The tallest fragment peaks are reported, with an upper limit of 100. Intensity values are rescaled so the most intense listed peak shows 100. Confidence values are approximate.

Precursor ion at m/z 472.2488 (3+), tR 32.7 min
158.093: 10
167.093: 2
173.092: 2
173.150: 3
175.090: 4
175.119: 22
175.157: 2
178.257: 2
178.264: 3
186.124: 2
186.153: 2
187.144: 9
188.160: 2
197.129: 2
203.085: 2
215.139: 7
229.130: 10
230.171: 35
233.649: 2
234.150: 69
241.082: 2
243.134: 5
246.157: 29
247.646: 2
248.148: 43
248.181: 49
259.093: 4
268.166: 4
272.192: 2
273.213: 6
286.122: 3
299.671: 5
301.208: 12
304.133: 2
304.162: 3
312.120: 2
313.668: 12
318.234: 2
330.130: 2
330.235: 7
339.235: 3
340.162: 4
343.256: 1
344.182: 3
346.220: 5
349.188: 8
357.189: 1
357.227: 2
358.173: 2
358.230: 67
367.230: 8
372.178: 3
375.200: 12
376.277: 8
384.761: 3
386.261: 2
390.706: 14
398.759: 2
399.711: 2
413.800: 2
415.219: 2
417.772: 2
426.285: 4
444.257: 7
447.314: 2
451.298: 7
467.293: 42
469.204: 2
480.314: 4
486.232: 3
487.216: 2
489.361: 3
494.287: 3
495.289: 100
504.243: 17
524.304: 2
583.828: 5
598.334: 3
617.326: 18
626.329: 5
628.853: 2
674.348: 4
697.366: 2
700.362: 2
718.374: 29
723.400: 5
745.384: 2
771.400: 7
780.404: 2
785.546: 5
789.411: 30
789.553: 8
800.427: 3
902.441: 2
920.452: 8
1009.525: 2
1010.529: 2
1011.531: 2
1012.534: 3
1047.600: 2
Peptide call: [+229.1629]-AGHMATLEEAR
Conf.: 0.99
Modifications: a TMT 6/10/11-plex tag on the N-terminus | Molecular formula: C56[13C]4H100N17[15N]O19S | Mass error: +0.6 ppm | Matched intensity: 69% | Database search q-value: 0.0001 | Neutral mass: 1413.725 Da | Residues the ladder does not order: none
Marked peaks: [(158.093, "y1-NH3"), (173.092, "int(AT)"), (175.090, "int(MA-CO)"), (175.119, "y1"), (187.144, "int(TL-CO)"), (197.129, "int(TL-H2O)"), (203.085, "int(MA)"), (215.139, "int(TL)"), (229.130, "y2-NH3"), (230.171, "intact tag"), (241.082, "int(EE-H2O)"), (243.134, "int(LE)"), (246.157, "y2"), (248.148, "b3 2+"), (259.093, "int(EE)"), (273.213, "a1"), (286.122, "int(MAT-H2O)"), (301.208, "b1"), (304.133, "int(MAT)"), (312.120, "int(EEA-H2O)"), (313.668, "b4 2+"), (330.130, "int(EEA)"), (330.235, "a2"), (344.182, "int(TLE)"), (349.188, "b5 2+"), (357.189, "y3-H2O"), (358.173, "y3-NH3"), (358.230, "b2"), (372.178, "int(LEE)"), (375.200, "y3"), (390.706, "b6-H2O 2+"), (399.711, "b6 2+"), (415.219, "int(ATLE)"), (467.293, "a3"), (486.232, "y4-H2O"), (487.216, "y4-NH3"), (495.289, "b3"), (504.243, "y4"), (598.334, "a4"), (617.326, "y5"), (626.329, "b4"), (697.366, "b5"), (700.362, "y6-H2O"), (718.374, "y6"), (771.400, "y7-H2O"), (780.404, "b6-H2O"), (789.411, "y7"), (902.441, "y8-H2O"), (920.452, "y8")]

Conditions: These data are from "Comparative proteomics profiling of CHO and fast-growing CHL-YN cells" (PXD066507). The sample was sourced from Cricetulus griseus. Sample details: tmt channels: CHO-K1-IgG cells, CHL-YN-IgG cells, lung tissue (triplicates); fraction: 24. Digestion was done with trypsin. Instrument: Orbitrap Fusion Lumos, HCD.